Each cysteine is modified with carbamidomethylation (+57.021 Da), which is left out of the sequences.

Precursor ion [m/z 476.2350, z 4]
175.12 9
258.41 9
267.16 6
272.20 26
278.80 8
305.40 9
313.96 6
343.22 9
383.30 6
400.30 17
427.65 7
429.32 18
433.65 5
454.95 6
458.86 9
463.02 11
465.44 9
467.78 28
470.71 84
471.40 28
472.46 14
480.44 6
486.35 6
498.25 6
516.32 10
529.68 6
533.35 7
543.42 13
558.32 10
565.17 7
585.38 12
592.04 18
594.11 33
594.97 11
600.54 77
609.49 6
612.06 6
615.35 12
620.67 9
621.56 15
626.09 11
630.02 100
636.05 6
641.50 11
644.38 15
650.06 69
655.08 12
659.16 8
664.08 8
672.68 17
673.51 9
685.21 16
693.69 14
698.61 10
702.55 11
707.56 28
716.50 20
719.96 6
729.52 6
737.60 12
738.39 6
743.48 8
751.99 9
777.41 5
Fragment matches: y1 175.12 | y2 272.20 | y3 400.30 | y4 471.40 | y5 558.32 | y6 615.35 | y12^2 630.02 | y14^2 737.60 | b4 429.32 | b5 516.32 | b15^2 751.99 | y3-17 383.30 | b5-18 498.25 | b14-18^2 707.56 | b11^2 or y11^2 594.11 | b6 or b12^2 644.38 | y7 or b14^2 716.50
Best hit: SRGQSQAEREGTGSAQPR
Reliability: 99%
Intensity explained: 36%; Bond coverage: 9 of 17; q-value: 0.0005; From protein: Membrane-associated phosphatidylinositol transfer protein 1 isoform X1 (PITPNM1, A0ABM5F849); Taxon: Pogona vitticeps; Precursor neutral mass: 1900.911 Da

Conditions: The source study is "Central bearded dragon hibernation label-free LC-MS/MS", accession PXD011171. Biological source: Pogona vitticeps. The digest was prepared with trypsin. Mass spectrometer: Orbitrap Fusion Lumos. Fragment tolerance: 0.5 m/z.